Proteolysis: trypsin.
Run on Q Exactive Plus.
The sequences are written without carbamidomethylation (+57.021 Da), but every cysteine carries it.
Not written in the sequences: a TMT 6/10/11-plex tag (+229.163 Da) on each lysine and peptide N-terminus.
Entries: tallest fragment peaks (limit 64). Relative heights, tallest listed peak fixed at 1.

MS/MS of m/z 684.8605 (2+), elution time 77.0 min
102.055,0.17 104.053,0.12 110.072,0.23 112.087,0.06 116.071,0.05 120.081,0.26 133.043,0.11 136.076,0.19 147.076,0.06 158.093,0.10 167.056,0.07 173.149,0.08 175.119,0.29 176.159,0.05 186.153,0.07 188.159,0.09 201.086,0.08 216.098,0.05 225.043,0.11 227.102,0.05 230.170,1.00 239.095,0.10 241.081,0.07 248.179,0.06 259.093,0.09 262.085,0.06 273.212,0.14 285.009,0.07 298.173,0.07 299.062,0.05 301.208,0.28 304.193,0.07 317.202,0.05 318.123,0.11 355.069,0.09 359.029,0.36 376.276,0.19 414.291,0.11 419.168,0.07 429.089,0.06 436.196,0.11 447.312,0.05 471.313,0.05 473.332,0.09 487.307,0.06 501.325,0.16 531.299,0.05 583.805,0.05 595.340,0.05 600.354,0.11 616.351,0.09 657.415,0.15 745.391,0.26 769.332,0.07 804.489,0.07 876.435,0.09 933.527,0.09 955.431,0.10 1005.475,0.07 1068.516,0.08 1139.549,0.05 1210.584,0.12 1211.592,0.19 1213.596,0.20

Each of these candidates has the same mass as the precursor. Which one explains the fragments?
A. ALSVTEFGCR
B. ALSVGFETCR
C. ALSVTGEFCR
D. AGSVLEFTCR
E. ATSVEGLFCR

B fits best. Totals of matched b and y ions: 7 for A, 11 for B, 7 for C, 6 for D and 3 for E.

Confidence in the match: very high
Explained peaks: 175.119 is y1, 436.196 is y3, 769.332 is y6, 955.431 is y8, 1068.516 is y9, 301.208 is b1, 414.291 is b2, 501.325 is b3, 657.415 is b5, 804.489 is b6, 933.527 is b7, 158.093 is y1-NH3, 318.123 is y2-NH3, 419.168 is y3-NH3, 273.212 is a1, 473.332 is a3, 102.055 is imm E, 112.087 is imm R-NH3, 120.081 is imm F, 133.043 is imm C(cam), 230.170 is whole tag